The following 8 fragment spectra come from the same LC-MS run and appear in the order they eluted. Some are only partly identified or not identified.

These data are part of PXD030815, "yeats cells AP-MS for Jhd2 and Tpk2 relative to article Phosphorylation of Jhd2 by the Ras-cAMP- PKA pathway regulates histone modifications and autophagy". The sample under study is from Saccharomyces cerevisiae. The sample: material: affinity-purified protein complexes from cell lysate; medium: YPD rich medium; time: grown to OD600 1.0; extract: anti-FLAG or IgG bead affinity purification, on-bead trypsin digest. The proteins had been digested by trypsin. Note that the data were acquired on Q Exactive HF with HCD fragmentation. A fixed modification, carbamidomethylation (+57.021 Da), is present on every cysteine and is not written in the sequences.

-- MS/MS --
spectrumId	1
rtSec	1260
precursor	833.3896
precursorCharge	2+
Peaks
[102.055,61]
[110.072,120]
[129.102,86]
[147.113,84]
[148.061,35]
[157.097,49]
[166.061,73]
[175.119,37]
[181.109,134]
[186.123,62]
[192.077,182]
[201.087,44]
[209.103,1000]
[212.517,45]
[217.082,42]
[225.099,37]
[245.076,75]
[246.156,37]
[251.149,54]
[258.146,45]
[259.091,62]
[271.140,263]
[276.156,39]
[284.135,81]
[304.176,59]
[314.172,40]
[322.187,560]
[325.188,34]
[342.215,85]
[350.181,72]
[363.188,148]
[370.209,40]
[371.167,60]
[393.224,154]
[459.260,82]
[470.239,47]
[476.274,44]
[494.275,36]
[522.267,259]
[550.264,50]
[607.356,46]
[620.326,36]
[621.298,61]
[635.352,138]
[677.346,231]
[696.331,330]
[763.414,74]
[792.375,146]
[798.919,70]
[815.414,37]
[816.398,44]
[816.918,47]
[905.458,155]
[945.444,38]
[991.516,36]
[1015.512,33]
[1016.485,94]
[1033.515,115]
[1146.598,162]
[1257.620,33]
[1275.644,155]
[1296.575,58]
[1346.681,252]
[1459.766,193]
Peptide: VGNVGEDDAIPEVSHAG
Chance of being right: 90%
Fragment assignments:
ion	m/z
immonium E	102.055
immonium H	110.072
a2	129.102
b2	157.097
b3	271.140
y3	284.135
a4	342.215
b4	370.209
y4	371.167
y5	470.239
y7	696.331
y13	1296.575

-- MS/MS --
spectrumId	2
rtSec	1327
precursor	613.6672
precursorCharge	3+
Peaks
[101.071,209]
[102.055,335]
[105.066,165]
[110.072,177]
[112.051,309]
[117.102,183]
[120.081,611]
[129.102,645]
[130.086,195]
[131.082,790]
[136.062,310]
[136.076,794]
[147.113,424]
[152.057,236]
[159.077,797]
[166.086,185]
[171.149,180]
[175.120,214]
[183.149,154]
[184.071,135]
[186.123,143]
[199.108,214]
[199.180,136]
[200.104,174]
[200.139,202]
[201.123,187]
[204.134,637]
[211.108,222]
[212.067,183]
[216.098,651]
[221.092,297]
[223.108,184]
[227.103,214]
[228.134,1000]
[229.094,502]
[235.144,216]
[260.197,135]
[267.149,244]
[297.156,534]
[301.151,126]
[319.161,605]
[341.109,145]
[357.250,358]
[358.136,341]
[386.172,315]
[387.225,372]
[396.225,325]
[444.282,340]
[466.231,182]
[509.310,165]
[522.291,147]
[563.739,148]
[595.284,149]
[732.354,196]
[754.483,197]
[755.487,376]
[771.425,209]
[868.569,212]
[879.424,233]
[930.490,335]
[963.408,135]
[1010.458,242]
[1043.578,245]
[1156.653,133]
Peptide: SAEPAQVILGEDGKPLSK
Chance of being right: 90%
Fragment assignments:
ion	m/z
immonium Q	101.071
immonium E	102.055
y1-H2O	129.102
y1-NH3	130.086
a2	131.082
y1	147.113
b2	159.077
y4	444.282
y10 2+	522.291
y9	930.490
y10	1043.578
y11	1156.653

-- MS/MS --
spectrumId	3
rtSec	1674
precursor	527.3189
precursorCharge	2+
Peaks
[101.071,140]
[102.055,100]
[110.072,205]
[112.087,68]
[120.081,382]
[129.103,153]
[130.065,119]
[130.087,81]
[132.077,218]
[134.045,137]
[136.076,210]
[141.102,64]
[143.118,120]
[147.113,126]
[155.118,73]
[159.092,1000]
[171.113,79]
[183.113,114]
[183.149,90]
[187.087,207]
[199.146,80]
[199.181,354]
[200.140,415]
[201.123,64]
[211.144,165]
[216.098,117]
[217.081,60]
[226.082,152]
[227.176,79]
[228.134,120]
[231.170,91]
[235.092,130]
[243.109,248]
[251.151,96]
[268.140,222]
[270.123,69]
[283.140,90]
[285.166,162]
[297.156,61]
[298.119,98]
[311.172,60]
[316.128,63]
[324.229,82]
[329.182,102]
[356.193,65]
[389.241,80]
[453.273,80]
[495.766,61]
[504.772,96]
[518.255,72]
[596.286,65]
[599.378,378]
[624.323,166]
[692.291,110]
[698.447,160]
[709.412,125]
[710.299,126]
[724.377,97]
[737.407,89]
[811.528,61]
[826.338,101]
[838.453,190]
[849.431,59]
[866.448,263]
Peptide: NQIVPLLEK
Chance of being right: 80%
Could also be: something unlisted (20%)
Fragment assignments:
ion	m/z
immonium Q	101.071
immonium E	102.055
y1-H2O	129.103
y1-NH3	130.087
y1	147.113
b2-NH3	226.082
b2	243.109
b3	356.193
y3	389.241
y5	599.378
y6	698.447
y7	811.528

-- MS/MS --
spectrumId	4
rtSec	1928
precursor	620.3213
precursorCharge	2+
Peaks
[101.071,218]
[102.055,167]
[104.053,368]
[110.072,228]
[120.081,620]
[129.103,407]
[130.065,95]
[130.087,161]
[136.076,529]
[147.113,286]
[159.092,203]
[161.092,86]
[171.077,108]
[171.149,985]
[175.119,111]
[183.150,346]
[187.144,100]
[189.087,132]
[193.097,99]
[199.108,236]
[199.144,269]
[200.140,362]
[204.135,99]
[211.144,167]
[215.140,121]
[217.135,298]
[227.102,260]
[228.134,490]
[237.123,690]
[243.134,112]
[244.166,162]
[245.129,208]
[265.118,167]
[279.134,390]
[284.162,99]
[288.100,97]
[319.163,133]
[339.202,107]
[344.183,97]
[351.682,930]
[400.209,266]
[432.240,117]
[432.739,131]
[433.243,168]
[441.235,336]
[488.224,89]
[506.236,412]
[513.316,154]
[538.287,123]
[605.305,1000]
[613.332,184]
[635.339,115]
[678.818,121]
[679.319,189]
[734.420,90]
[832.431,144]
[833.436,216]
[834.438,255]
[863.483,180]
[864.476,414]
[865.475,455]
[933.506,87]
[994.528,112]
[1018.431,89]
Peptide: RSFDVPPPPID
Chance of being right: 99%
Fragment assignments:
ion	m/z
immonium F	120.081
y3	344.183
b6 2+	351.682
b7 2+	400.209
y4	441.235
b4-H2O	488.224
b4	506.236
y5	538.287
b5	605.305
y6	635.339

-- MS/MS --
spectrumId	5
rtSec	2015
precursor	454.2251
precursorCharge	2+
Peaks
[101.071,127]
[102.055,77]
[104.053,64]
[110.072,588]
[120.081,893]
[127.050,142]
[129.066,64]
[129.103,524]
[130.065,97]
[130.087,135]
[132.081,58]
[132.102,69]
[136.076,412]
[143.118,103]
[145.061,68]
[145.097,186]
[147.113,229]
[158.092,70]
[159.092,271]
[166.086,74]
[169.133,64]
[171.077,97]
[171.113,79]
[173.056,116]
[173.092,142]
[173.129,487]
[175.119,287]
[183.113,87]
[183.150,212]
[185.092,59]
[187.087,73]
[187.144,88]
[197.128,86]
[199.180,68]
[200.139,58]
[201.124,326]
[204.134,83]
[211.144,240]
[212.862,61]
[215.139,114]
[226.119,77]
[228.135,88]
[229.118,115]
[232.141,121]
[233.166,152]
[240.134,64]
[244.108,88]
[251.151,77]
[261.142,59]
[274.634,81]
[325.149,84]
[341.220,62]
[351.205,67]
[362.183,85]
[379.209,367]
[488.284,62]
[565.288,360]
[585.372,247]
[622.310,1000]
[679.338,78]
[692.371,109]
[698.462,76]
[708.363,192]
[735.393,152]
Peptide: GDLGWFGR
Chance of being right: 99%
Fragment assignments:
ion	m/z
immonium F	120.081
a2	145.061
y1-NH3	158.092
immonium W	159.092
b2	173.056
y1	175.119
y2	232.141
y4-NH3 2+	274.634
b4-H2O	325.149
y3-NH3	362.183
y3	379.209
y4	565.288
y5	622.310
y6	735.393

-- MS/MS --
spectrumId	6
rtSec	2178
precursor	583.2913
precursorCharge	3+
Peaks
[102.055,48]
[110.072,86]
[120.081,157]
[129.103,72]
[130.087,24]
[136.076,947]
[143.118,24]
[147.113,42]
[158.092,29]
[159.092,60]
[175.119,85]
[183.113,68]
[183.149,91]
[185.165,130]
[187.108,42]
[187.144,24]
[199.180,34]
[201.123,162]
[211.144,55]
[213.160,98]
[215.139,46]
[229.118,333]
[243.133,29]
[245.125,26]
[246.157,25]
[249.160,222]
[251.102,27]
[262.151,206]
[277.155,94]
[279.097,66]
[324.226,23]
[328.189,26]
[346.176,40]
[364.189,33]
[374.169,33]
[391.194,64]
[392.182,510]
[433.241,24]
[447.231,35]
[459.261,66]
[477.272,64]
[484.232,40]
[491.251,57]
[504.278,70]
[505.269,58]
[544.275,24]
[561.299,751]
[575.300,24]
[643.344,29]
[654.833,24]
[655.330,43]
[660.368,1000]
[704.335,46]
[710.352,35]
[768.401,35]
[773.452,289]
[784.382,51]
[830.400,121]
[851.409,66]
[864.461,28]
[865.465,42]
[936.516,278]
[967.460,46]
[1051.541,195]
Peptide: PLLESDELFEQHYK
Chance of being right: 95%
Fragment assignments:
ion	m/z
immonium E	102.055
immonium H	110.072
immonium F	120.081
y1-H2O	129.103
y1-NH3	130.087
immonium Y	136.076
y1	147.113
a2	183.149
b2	211.144
b3	324.226
y3	447.231
y4	575.300
b6	655.330
y5	704.335
b7	784.382
y6	851.409

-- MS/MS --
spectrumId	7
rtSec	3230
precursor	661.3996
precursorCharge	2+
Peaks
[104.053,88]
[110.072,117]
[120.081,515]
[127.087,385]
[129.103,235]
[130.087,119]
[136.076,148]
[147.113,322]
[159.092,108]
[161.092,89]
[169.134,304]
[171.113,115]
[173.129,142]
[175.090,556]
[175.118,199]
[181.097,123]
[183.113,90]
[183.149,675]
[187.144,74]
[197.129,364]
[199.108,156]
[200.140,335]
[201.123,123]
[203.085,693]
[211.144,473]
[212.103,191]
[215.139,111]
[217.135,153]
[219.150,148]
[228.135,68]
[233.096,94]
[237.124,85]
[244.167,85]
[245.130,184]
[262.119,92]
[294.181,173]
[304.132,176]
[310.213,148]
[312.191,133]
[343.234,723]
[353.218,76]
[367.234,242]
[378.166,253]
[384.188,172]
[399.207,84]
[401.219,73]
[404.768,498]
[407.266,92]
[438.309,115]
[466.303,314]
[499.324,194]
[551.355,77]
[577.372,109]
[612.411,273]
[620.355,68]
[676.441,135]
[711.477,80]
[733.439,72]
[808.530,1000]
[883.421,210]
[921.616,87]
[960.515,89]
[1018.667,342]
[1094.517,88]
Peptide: AMTPLPVIGVPVK
Chance of being right: 99%
Fragment assignments:
ion	m/z
immonium M	104.053
y1-H2O	129.103
y1-NH3	130.087
y1	147.113
a2	175.090
b2	203.085
TPL-H2O internal	294.181
b3	304.132
LPV internal	310.213
TPL internal	312.191
y3	343.234
GVPV internal	353.218
PVIG internal	367.234
y8 2+	404.768
PLPV internal	407.266
PVIGV internal	466.303
y5	499.324
y11-H2O 2+	551.355
PLPVIG internal	577.372
y6	612.411
y7	711.477
y8	808.530
y9	921.616
y10	1018.667

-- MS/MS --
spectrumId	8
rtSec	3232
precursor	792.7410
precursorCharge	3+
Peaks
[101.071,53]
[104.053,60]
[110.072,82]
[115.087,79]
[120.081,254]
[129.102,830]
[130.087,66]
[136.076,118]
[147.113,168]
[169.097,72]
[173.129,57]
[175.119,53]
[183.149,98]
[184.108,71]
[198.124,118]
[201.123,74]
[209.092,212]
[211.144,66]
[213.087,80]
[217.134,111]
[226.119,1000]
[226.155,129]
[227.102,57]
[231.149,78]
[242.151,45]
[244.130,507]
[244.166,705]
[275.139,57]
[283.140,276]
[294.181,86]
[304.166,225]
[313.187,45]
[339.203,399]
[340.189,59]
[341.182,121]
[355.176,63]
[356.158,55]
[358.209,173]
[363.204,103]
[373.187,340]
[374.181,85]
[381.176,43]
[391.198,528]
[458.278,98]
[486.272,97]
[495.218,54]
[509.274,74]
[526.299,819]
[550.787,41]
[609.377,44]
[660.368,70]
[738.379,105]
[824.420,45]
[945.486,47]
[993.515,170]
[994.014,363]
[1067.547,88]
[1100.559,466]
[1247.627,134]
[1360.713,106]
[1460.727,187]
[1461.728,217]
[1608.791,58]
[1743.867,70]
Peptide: DKFPLEIRPFYTMPDPANPK
Chance of being right: 90%
Fragment assignments:
ion	m/z
immonium M	104.053
immonium F	120.081
y1-H2O	129.102
y1-NH3	130.087
immonium Y	136.076
y1	147.113
PA internal	169.097
PL-CO internal	183.149
PL internal	211.144
PD internal	213.087
b2-H2O	226.119
y2-H2O	226.155
b2-NH3	227.102
b2	244.130
y2	244.166
PAN internal	283.140
PLE internal	340.189
y3-NH3	341.182
y3	358.209
a3	363.204
b3-H2O	373.187
PDPA internal	381.176
b3	391.198
PDPAN internal	495.218
y5-NH3	509.274
y5	526.299
PLEIR internal	609.377
y7	738.379
y17 2+	993.515
y17 2+ isotope	994.014